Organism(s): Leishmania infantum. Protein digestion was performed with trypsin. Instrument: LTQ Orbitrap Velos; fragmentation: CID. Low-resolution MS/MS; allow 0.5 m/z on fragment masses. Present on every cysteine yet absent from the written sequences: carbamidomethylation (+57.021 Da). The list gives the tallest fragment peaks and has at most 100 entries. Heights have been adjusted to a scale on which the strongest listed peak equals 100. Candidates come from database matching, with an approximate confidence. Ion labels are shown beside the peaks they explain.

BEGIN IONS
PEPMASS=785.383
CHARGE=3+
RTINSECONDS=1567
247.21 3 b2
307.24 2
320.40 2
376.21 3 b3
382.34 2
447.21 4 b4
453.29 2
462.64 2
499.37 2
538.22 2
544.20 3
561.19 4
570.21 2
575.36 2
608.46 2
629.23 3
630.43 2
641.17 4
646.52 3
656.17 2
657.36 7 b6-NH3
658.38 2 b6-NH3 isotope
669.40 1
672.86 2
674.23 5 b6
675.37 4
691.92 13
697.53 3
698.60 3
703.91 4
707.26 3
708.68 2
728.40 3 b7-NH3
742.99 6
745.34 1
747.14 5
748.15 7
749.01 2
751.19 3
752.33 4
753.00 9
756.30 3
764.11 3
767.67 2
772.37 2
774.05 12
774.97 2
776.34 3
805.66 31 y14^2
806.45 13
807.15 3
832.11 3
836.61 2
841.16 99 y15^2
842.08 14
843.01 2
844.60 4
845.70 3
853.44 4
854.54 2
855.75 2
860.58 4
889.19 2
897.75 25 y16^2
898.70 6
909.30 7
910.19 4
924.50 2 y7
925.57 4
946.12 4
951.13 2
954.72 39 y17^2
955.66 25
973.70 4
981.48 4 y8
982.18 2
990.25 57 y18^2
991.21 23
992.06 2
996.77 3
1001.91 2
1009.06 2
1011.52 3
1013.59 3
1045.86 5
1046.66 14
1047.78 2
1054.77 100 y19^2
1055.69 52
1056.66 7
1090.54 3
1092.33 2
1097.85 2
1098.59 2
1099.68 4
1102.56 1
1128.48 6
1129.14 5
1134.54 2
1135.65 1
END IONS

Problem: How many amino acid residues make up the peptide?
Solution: Number of residues: 21.

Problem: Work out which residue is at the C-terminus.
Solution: Lysine, written K.

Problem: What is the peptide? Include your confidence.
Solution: VFEANLADLNQSAGEEEAYRK [99%]

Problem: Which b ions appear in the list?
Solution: b2, b3, b4 and b6.